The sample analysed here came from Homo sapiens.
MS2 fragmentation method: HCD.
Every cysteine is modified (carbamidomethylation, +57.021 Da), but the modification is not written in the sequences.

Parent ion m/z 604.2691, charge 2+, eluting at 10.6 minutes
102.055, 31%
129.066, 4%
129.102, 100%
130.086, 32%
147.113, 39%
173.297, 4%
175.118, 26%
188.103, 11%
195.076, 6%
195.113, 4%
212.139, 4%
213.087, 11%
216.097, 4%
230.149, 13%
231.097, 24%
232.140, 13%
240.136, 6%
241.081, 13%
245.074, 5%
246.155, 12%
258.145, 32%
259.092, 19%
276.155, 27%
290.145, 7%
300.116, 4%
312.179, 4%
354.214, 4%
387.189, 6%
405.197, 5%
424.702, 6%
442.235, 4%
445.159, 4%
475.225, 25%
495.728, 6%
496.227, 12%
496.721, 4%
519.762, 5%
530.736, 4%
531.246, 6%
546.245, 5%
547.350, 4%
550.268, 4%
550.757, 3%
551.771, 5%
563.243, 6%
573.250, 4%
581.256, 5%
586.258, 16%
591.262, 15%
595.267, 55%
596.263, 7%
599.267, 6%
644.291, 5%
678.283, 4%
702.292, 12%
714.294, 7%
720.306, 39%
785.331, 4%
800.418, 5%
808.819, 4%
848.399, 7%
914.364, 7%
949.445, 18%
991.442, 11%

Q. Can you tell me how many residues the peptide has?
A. It has 10 residues.

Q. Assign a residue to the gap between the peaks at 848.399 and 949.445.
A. Between the peaks lies a gap of 101.046, matching threonine (T), for which the residue mass is 101.048.

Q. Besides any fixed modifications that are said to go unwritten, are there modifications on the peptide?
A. None.

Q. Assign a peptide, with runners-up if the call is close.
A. EETKEDAEEK
P(correct): 99%

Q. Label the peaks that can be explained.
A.
a1 102.055
y1-H2O 129.102
y1-NH3 130.086
y1 147.113
internal-TK-H2O 212.139
internal-TK 230.149
a2 231.097
b2-H2O 241.081
internal-ED 245.074
y2-H2O 258.145
b2 259.092
y2 276.155
y3-H2O 387.189
y3 405.197
y7++ 424.702
internal-EDAE 445.159
y8++ 475.225
y5-H2O 573.250
y5 591.262
parent-H2O++ 595.267
b5-H2O 599.267
y6-H2O 702.292
b6-H2O 714.294
y6 720.306
b7-H2O 785.331
y7 848.399
y8 949.445

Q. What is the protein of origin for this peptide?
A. Ran-specific GTPase-activating protein (RANBP1, P43487), residues 191 to 200.